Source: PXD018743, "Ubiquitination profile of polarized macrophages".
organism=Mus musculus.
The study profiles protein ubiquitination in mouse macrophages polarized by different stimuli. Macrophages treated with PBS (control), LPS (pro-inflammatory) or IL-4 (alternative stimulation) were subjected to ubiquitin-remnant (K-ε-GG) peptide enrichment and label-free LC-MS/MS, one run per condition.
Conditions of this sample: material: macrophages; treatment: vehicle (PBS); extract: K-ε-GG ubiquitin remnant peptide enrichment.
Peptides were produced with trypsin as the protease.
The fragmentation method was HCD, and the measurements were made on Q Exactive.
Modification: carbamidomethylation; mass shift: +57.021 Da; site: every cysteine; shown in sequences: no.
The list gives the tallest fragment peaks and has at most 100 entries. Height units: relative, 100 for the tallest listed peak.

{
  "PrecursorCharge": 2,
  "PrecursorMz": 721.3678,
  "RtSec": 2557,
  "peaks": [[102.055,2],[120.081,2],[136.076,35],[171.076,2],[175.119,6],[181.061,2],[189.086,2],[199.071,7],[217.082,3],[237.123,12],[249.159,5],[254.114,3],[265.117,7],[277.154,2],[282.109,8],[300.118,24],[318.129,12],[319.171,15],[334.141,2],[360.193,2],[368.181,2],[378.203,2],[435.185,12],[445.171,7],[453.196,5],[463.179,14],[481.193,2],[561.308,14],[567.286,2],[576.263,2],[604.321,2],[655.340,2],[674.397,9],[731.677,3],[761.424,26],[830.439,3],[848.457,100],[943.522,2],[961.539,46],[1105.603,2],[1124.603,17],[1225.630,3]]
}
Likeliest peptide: ESTYLSSLK(+114.04)GSR - firm
Molecular formula: C60H100N18O23
Precursor mass error: +0.1 ppm
Intensity explained: 89%
From protein: NGFI-A-binding protein 2 (Nab2, Q61127)
Location: 353-364
Taxon: Mus musculus
Fragment ions: y_1 175.119, y_3 319.171, y_4 561.308, y_5 674.397, y_6 761.424, y_7 848.457, y_8 961.539, y_9 1124.603, b_2 217.082, b_3 318.129, b_4 481.193, y_7-H2O 830.439, y_8-H2O 943.522, y_10-H2O²⁺ 604.321, b_2-H2O 199.071, b_3-H2O 300.118, b_4-H2O 463.179, b_5-H2O 576.263, a_1 102.055, a_2 189.086, a_4 453.196, internal TY-CO 237.123, internal YL-CO 249.159, internal TY 265.117, internal YL 277.154, internal TYL-H2O 360.193, internal TYL 378.203, immonium Y 136.076